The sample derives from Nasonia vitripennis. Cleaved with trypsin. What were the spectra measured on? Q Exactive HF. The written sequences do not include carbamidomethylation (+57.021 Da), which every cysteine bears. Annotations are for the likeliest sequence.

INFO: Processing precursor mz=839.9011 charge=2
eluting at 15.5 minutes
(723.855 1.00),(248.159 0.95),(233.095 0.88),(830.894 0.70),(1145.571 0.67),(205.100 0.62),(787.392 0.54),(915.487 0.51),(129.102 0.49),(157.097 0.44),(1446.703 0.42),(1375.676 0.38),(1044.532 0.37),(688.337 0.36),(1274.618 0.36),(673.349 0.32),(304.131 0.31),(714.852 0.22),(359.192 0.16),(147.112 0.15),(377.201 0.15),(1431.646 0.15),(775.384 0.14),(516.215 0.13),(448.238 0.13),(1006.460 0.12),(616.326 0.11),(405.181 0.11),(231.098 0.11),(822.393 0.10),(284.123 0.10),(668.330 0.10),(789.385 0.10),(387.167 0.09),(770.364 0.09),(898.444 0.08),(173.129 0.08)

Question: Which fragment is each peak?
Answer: y1-H2O = 129.102; y1 = 147.112; a2 = 205.100; int. TE = 231.098; b2 = 233.095; y2 = 248.159; b3 = 304.131; y3-H2O = 359.192; y3 = 377.201; b4-H2O = 387.167; b4 = 405.181; y4 = 448.238; b5-H2O = 516.215; y6 = 616.326; y7 = 673.349; y13^2 = 688.337; y14-H2O^2 = 714.852; y14^2 = 723.855; y8-NH3 = 770.364; y8 = 787.392; y15^2 = 789.385; prec-H2O^2 = 830.894; y9 = 915.487; b9 = 1006.460; y10 = 1044.532; y11 = 1145.571; y12 = 1274.618; y13 = 1375.676; b14 = 1431.646; y14 = 1446.703

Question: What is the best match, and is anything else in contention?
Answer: TMATETEKNGPAAETK (prob. 99%)

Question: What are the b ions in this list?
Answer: b2, b3, b4, b9 and b14.

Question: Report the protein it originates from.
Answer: Failed axon connections (A0A7M7HDJ2), residues 2 to 17 (other genes whose proteins hold it: 1).